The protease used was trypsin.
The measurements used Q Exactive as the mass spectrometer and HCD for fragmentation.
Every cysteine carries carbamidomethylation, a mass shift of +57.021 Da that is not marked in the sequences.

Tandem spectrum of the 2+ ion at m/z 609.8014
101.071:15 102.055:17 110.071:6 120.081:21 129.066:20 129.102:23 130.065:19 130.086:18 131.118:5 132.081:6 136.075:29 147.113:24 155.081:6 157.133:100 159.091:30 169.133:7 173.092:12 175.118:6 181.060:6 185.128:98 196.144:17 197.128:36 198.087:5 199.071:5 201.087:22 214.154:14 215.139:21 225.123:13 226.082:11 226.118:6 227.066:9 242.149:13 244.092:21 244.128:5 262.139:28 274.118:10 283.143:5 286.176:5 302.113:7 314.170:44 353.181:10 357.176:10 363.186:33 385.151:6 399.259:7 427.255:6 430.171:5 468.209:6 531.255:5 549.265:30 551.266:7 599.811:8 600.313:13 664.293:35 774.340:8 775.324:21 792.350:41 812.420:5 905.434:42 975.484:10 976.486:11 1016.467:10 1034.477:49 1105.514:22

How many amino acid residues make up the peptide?
Residue count: 10.

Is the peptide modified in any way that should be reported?
No, none.

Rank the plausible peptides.
#1 LAEIQDWTDK: 99%

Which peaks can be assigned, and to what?
157.133 = a2, 185.128 = b2, 1034.477 = y8, 314.170 = b3, 905.434 = y7, 792.350 = y6, 664.293 = y5, 363.186 = y3, 159.091 = W immonium, 549.265 = y4, 262.139 = y2, 147.113 = y1, 129.102 = y1-H2O, 201.087 = internal AE, 1105.514 = y9, 244.092 = internal QD, 775.324 = y6-NH3, 130.086 = y1-NH3, 102.055 = E immonium, 101.071 = Q immonium, 214.154 = internal IQ-CO, 242.149 = internal IQ, 173.092 = internal AE-CO, 274.118 = internal DW-CO, 1016.467 = y8-H2O, 357.176 = internal IQD, 774.340 = y6-H2O, 302.113 = internal DW, 399.259 = a4, 427.255 = b4, 430.171 = internal QDW, 244.128 = y2-H2O, 286.176 = a3, 531.255 = y4-H2O

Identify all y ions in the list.
y1, y2, y3, y4, y5, y6, y7, y8 and y9.

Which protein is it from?
Bm1202 (Bm1202, A0A0J9XNS3), residues 91 to 100 (shared; other genes: 1).